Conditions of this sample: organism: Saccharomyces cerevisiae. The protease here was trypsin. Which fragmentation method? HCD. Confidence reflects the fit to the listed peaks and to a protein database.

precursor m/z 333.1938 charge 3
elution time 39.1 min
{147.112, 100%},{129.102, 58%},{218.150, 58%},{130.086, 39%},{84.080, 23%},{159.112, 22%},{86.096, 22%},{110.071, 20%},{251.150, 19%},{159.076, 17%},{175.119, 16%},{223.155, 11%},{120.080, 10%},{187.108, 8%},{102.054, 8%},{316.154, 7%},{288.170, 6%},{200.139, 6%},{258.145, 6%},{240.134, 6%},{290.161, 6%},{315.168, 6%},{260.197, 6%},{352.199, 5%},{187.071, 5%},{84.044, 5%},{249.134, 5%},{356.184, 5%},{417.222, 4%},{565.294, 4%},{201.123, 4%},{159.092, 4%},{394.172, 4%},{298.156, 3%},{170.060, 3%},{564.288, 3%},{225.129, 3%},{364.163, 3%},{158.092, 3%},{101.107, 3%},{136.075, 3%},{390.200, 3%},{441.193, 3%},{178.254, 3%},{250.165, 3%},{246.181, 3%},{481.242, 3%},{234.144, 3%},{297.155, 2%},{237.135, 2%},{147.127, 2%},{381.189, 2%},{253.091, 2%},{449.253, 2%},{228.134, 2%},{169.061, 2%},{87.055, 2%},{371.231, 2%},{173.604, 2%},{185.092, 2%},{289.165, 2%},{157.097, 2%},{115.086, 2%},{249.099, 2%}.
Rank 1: HLTEEKLK (90%)
Modifications: none; Explained intensity: 54%; Bond coverage: 5 of 7; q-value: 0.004; Order taken from the database: H1-L2, E5-K6
Peak annotations:
{147.112, 100%} <y1>,{129.102, 58%} <y1-H2O>,{218.150, 58%} <unassigned>,{130.086, 39%} <y1-NH3>,{84.080, 23%} <imm K-NH3>,{159.112, 22%} <unassigned>,{86.096, 22%} <imm L/I>,{110.071, 20%} <imm H>,{251.150, 19%} <b2>,{159.076, 17%} <unassigned>,{175.119, 16%} <unassigned>,{223.155, 11%} <a2>,{120.080, 10%} <unassigned>,{187.108, 8%} <unassigned>,{102.054, 8%} <imm E>,{316.154, 7%} <unassigned>,{288.170, 6%} <unassigned>,{200.139, 6%} <unassigned>,{258.145, 6%} <unassigned>,{240.134, 6%} <unassigned>,{290.161, 6%} <unassigned>,{315.168, 6%} <unassigned>,{260.197, 6%} <y2>,{352.199, 5%} <b3>,{187.071, 5%} <unassigned>,{84.044, 5%} <imm E-H2O>,{249.134, 5%} <unassigned>,{356.184, 5%} <unassigned>,{417.222, 4%} <unassigned>,{565.294, 4%} <unassigned>,{201.123, 4%} <unassigned>,{159.092, 4%} <unassigned>,{394.172, 4%} <unassigned>,{298.156, 3%} <unassigned>,{170.060, 3%} <unassigned>,{564.288, 3%} <unassigned>,{225.129, 3%} <unassigned>,{364.163, 3%} <unassigned>,{158.092, 3%} <unassigned>,{101.107, 3%} <imm K>,{136.075, 3%} <unassigned>,{390.200, 3%} <unassigned>,{441.193, 3%} <unassigned>,{178.254, 3%} <unassigned>,{250.165, 3%} <y4-H2O 2+>,{246.181, 3%} <unassigned>,{481.242, 3%} <b4>,{234.144, 3%} <unassigned>,{297.155, 2%} <unassigned>,{237.135, 2%} <unassigned>,{147.127, 2%} <unassigned>,{381.189, 2%} <unassigned>,{253.091, 2%} <unassigned>,{449.253, 2%} <unassigned>,{228.134, 2%} <unassigned>,{169.061, 2%} <unassigned>,{87.055, 2%} <unassigned>,{371.231, 2%} <internal EKL>,{173.604, 2%} <unassigned>,{185.092, 2%} <unassigned>,{289.165, 2%} <unassigned>,{157.097, 2%} <unassigned>,{115.086, 2%} <unassigned>,{249.099, 2%} <unassigned>.